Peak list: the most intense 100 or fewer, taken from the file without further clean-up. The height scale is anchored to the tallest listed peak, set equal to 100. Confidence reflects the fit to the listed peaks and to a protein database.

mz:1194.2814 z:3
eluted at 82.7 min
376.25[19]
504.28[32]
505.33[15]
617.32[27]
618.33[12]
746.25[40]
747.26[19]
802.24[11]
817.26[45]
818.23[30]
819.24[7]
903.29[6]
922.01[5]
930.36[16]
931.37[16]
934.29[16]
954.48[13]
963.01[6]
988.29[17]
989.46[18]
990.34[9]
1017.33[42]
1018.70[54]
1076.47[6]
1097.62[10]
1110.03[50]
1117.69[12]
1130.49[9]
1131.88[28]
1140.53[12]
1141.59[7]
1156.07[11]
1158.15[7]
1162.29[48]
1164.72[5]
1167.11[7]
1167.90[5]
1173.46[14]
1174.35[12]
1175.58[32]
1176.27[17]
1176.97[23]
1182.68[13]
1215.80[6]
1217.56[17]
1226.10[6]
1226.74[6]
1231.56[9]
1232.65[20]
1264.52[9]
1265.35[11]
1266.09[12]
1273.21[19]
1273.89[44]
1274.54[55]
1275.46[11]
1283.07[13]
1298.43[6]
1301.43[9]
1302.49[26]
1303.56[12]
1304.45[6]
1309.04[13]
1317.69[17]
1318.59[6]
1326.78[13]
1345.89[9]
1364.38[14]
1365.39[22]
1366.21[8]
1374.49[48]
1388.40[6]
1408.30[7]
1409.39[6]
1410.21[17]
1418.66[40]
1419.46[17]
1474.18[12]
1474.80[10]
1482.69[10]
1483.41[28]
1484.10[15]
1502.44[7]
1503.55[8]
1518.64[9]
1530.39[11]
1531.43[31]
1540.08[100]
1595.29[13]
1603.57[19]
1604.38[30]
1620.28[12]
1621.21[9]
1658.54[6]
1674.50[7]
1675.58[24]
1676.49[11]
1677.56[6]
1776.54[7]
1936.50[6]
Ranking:
1. [+229.1629]-LPSSSTWGQQSNTATC[+57.0215]QSQATLSLAEIQK[+229.1629] (confidence 99%)
Elemental formula: C146[13C]8H252N40[15N]2O53S; Bonds covered: 20 of 28; Precursor neutral mass: 3579.822 Da
Peak identities: [(376.25, "y1"), (504.28, "y2"), (505.33, "y2 13C"), (617.32, "y3"), (618.33, "y3 13C"), (746.25, "y4"), (747.26, "y4 13C"), (802.24, "b6"), (817.26, "y5"), (818.23, "y5 13C"), (903.29, "y14^2+"), (930.36, "y6"), (988.29, "b7"), (989.46, "y16^2+"), (1017.33, "y7"), (1130.49, "y8"), (1140.53, "y19^2+"), (1173.46, "b9"), (1174.35, "b9 13C"), (1175.58, "b20^2+"), (1226.10, "b21^2+"), (1231.56, "y9"), (1301.43, "b10"), (1302.49, "y10"), (1303.56, "y10 13C"), (1388.40, "b11"), (1418.66, "b25^2+"), (1482.69, "b26^2+"), (1484.10, "y25^2+"), (1502.44, "b12"), (1503.55, "b12 13C"), (1518.64, "y26-H2O^2+"), (1603.57, "b13"), (1674.50, "b14")]

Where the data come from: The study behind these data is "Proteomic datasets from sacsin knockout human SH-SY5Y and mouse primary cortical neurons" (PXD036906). Taxonomy: Mus musculus. Digestion: trypsin. Dissociation method: CID. Fragment tolerance: 0.5 m/z.